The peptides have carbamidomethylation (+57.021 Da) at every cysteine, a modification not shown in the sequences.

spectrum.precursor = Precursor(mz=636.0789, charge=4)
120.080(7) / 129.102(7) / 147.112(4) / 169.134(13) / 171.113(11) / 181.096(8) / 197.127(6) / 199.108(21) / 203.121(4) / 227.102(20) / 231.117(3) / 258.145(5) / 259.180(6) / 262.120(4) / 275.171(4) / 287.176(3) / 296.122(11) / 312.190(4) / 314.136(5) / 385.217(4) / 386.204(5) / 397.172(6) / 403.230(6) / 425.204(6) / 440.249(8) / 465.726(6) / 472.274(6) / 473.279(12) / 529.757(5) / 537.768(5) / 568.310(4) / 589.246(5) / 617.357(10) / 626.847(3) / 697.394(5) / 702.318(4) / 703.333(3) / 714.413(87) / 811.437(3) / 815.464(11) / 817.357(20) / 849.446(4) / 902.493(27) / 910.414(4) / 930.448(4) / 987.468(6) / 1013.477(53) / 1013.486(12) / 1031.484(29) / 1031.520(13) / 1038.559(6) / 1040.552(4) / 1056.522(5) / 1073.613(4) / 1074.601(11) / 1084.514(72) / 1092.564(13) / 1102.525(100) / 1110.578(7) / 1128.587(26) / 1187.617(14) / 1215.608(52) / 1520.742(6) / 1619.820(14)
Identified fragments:
147.112  y1 +K
275.171  y2 +Q
403.230  y3 +Q
617.357  y5 +TL
714.413  y6 +P
815.464  y7 +T
902.493  y8 +S
1128.587  y10 +PE
589.246  b5
817.357  b7 +LD
930.448  b8 +L
465.726  b8++
1031.484  b9 +T
1102.525  b10 +A
1215.608  b11 +L
1013.486  b19++
129.102  y1-H2O
258.145  y2-NH3
385.217  y3-H2O
386.204  y3-NH3
697.394  y6-NH3
1110.578  y10-H2O
1013.477  b9-H2O
1084.514  b10-H2O
1187.617  a11
171.113  internal PT-CO
181.096  internal PT-H2O
199.108  internal PT
227.102  internal PE
296.122  internal PES-H2O
312.190  internal LPT
314.136  internal PES
425.204  internal PTPE
440.249  internal PTLQ
568.310  internal PTLQQ
Best hit: ADQHHLDLTALPTPESTPTLQQK
Posterior probability: 0.99
Precursor error: -0.2 ppm; Cleavages seen: 15 of 22; Residues whose order the peaks leave open: A1-H5, L6-D7, P12-T13, P14-E15

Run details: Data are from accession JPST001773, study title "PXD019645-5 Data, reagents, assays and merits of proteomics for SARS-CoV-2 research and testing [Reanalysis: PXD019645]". Digestion enzyme: trypsin. Acquisition instrument: Orbitrap Fusion Lumos.